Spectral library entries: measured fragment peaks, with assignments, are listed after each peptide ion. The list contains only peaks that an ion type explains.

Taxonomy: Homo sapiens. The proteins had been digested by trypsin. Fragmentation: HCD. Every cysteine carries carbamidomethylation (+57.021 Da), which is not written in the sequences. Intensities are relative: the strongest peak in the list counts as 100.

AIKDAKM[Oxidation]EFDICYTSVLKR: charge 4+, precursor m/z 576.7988
102.055, 12 <immonium E>
120.081, 100 <immonium F>
133.043, 36 <immonium C(cam)>
136.075, 77 <immonium Y>
157.133, 62 <a(2)>
175.119, 37 <y(1)>
185.128, 11 <b(2)>
235.106, 13 <int. FD-CO>
263.102, 14 <int. FD>
301.700, 7 <y(5)++>
303.213, 8 <y(2)>
352.227, 8 <y(6)++>
416.297, 23 <y(3)>
428.246, 6 <b(4)>
433.753, 5 <y(7)++>
443.262, 3 <int. KDAK>
499.283, 4 <b(5)>
513.771, 10 <y(8)++>
515.366, 19 <y(4)>
561.307, 3 <y(9)-H2O++>
570.310, 6 <y(9)++>
583.280, 23 <b(10)++>
602.398, 50 <y(5)>
626.322, 10 <y(15)+++>
627.377, 3 <b(6)>
639.822, 12 <b(11)++>
664.648, 3 <y(16)+++>
664.987, 4 <y(16)+++ 13C>
701.361, 7 <y(11)++>
703.446, 40 <y(6)>
707.352, 9 <y(17)+++>
719.828, 6 <b(12)++>
849.478, 4 <y(7)-NH3>
866.513, 24 <y(7)>
1026.542, 13 <y(8)>
Estimated confidence: confident, 99%